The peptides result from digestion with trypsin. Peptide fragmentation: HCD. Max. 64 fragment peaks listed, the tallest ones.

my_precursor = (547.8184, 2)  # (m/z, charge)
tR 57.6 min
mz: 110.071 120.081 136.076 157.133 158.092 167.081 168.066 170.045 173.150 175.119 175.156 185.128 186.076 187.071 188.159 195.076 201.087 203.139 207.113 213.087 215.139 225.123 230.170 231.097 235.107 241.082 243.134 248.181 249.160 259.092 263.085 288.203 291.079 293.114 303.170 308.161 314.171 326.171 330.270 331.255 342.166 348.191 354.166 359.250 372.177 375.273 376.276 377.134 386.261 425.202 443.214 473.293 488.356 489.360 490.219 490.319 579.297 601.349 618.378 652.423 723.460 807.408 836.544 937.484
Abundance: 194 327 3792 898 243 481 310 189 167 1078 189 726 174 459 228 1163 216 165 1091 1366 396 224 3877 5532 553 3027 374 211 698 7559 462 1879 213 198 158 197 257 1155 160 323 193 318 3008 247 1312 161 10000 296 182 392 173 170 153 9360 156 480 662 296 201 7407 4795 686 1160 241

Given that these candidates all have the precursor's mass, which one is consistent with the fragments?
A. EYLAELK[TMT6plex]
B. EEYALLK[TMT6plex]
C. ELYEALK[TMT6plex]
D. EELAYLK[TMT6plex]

Best fit: D

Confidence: 98%
Marked peaks: 136.08 -> imm Y | 157.13 -> int LA-CO | 185.13 -> int LA | 207.11 -> int AY-CO | 215.14 -> int EL-CO | 225.12 -> int EL-H2O | 230.17 -> cleaved tag | 231.10 -> a(2) | 235.11 -> int AY | 241.08 -> b(2)-H2O | 243.13 -> int EL | 259.09 -> b(2) | 314.17 -> int ELA | 348.19 -> int LAY | 354.17 -> b(3)-H2O | 359.25 -> y(1)-NH3 | 372.18 -> b(3) | 376.28 -> y(1) | 425.20 -> b(4)-H2O | 443.21 -> b(4) | 489.36 -> y(2) | 652.42 -> y(3) | 723.46 -> y(4) | 836.54 -> y(5)